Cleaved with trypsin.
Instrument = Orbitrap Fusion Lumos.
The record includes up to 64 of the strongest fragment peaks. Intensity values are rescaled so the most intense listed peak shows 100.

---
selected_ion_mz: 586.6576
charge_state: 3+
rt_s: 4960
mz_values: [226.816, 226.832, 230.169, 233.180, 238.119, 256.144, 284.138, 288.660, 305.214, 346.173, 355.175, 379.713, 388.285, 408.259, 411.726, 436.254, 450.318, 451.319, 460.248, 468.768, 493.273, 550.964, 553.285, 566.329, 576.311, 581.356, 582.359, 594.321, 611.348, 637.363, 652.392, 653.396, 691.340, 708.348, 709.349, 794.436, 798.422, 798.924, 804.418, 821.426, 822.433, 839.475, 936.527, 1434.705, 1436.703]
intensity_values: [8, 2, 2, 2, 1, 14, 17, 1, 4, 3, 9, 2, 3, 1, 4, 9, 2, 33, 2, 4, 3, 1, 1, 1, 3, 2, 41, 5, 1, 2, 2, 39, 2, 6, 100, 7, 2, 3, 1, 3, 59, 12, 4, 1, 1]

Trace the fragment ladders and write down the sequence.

Precursor at m/z 586.6576 and 3+, hence neutral mass 1756.951 Da.

y series, reading in from the C-terminus, initial value water plus a proton (19.018):
y1 451.319: +432.301 = K(+304.21)
y2 582.359: +131.040 = M
y3 653.396: +71.037 = A
y4 839.475: +186.079 = W
y5 936.527: +97.052 = P
The gap from the last y ion to the whole peptide (MH+) is 821.43, which corresponds to residues left unassigned

b series read N-terminus first; origin at a proton (1.007):
b1 436.254: +435.247 = M with the terminal +304.21
b2 493.273: +57.019 = G
b3 594.321: +101.048 = T
b4 709.349: +115.028 = D
b5 822.433: +113.084 = L/I

Spectrum assigned to (+304.21)-MGTDLPWAMK(+304.21) (calc. 1756.950 Da). Note that the steps do not separate L from I.

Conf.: very high
Explained peaks: b4 709.349; b5 822.433; y2 582.359; y3 653.396; y1 451.319; internal PW 284.138; internal PW-CO 256.144; y4 839.475; internal PWA 355.175; b1 436.254; a5 794.436; b3 594.321; y5 936.527; y5++ 468.768; cleaved tag 305.214; y4-NH3++ 411.726; b2 493.273; b3-H2O 576.311; b4-H2O 691.340; a3 566.329; b5-H2O 804.418; a1 408.259